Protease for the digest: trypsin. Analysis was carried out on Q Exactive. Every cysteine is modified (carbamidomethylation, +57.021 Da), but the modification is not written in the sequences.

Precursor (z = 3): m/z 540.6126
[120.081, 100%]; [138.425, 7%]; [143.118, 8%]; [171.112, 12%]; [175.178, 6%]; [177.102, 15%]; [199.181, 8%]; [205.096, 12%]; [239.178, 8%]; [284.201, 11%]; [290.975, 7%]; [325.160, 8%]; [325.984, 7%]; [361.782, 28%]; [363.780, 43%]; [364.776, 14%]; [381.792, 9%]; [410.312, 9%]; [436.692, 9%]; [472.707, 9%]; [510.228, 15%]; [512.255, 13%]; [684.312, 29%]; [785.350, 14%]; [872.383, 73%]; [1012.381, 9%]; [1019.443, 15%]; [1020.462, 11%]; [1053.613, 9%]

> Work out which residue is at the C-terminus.
That is arginine (R).

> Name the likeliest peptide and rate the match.
  LGILGFFSTGDEHAR (confident, 99%)

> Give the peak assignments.
imm(F) 120.081 | a2 143.118 | b2 171.112 | internal GF-CO 177.102 | internal GF 205.096 | y8^2+ 436.692 | y9^2+ 510.228 | y4 512.255 | y7 785.350 | y8 872.383 | y9 1019.443

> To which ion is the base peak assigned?
m/z: 120.081 | Ion: imm(F) | Description: the immonium ion of phenylalanine